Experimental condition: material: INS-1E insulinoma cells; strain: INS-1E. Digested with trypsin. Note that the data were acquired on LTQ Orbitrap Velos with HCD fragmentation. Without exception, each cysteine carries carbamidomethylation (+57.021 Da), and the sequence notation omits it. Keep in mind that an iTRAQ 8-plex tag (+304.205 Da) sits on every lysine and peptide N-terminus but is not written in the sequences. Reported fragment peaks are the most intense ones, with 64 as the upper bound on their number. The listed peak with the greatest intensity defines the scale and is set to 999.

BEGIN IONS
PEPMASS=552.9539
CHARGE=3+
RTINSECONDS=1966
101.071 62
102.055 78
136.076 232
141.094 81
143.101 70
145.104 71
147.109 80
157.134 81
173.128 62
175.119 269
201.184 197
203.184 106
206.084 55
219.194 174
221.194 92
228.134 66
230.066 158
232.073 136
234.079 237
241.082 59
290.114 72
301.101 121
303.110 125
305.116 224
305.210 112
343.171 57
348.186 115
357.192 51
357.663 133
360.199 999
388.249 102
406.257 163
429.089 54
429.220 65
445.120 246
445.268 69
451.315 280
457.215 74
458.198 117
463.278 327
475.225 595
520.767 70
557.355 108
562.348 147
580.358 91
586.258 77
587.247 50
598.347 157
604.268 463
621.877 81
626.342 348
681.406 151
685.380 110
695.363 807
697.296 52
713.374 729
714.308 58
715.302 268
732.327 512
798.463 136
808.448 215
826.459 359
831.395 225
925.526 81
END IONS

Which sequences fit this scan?
1. TGYSLVQEN(+0.98)GQR (prob. 99%)

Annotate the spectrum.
{"imm Q": 101.071, "imm E": 102.055, "imm Y": 136.076, "y(1)": 175.119, "int. VQ": 228.134, "intact tag": 305.210, "y(3)-NH3": 343.171, "y(6)-H2O²⁺": 357.663, "y(3)": 360.199, "b(1)": 406.257, "b(2)-H2O": 445.268, "y(4)-H2O": 457.215, "y(4)-NH3": 458.198, "b(2)": 463.278, "y(4)": 475.225, "y(5)-H2O": 586.258, "y(5)-NH3": 587.247, "a(3)": 598.347, "y(5)": 604.268, "b(3)": 626.342, "a(4)": 685.380, "b(4)-H2O": 695.363, "b(4)": 713.374, "y(6)-H2O": 714.308, "y(6)-NH3": 715.302, "y(6)": 732.327, "a(5)": 798.463, "b(5)-H2O": 808.448, "b(5)": 826.459, "y(7)": 831.395, "b(6)": 925.526}

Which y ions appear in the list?
y1, y3, y4, y5, y6 and y7.

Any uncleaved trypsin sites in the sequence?
No.